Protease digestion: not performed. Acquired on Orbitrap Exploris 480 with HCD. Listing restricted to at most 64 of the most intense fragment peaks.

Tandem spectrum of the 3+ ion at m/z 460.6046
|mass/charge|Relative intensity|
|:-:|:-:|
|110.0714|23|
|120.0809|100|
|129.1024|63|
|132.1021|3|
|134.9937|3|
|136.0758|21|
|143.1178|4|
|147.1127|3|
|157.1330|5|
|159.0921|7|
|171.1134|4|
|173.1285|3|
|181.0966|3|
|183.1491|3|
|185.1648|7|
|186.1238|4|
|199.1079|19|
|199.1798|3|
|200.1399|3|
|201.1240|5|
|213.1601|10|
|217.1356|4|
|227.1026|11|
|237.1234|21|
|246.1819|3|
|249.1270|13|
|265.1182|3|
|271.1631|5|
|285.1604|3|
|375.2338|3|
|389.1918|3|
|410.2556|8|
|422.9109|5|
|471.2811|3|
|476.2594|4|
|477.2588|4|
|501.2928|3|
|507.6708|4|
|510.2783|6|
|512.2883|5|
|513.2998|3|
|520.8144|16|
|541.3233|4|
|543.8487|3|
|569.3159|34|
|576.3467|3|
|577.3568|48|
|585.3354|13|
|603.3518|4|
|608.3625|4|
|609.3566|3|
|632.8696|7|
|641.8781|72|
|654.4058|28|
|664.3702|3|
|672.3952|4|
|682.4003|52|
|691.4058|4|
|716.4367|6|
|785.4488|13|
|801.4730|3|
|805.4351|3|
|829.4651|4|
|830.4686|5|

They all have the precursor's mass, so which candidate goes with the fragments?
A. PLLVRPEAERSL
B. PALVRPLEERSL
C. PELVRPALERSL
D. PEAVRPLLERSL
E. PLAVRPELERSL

(C)
Matches among the b and y ions: 4 for A, 3 for B, 8 for C, 5 for D and 4 for E.

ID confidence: 99%
Assignments: 132.1021 = y1, 375.2338 = y3, 785.4488 = y7, 471.2811 = y8^2+, 520.8144 = y9^2+, 577.3568 = y10^2+, 641.8781 = y11^2+, 227.1026 = b2, 201.1240 = y2-H2O, 632.8696 = y11-H2O^2+, 199.1079 = a2